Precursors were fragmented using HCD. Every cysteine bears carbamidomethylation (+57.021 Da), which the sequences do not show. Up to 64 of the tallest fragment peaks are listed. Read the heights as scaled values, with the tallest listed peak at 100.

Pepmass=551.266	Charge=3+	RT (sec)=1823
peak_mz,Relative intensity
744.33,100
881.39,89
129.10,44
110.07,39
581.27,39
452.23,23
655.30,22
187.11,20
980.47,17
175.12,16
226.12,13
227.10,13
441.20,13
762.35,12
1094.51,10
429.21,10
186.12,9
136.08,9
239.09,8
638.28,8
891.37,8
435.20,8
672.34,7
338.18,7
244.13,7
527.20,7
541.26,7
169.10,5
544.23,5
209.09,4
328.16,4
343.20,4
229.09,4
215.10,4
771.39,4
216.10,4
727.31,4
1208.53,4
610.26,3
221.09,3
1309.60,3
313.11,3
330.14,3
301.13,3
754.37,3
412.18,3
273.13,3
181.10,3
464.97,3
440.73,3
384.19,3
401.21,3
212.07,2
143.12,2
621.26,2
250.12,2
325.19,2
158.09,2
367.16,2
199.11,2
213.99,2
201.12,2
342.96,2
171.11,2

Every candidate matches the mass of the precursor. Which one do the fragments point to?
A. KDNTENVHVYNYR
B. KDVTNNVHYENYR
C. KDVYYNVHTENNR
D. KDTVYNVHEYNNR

B, that is, KDVTNNVHYENYR.

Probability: 0.99
Peak annotations: y1 175.12, y2 338.18, y3 452.23, y4 581.27, y5 744.33, y6 881.39, y6++ 441.20, y7 980.47, y8 1094.51, y9 1208.53, y10 1309.60, y10++ 655.30, y12++ 762.35, b2 244.13, b3 343.20, b6 672.34, b7 771.39, y1-NH3 158.09, y3-NH3 435.20, y5-NH3 727.31, b2-H2O 226.12, b2-NH3 227.10, b3-H2O 325.19, b5-NH3 541.26, b6-NH3++ 328.16, b7-NH3 754.37, int DV-CO 187.11, int VT 201.12, int DV 215.10, int TN 216.10, int NN 229.09, int HY-CO 273.13, int HY 301.13, int TNN 330.14, int VTNN 429.21, immonium H 110.07, immonium Y 136.08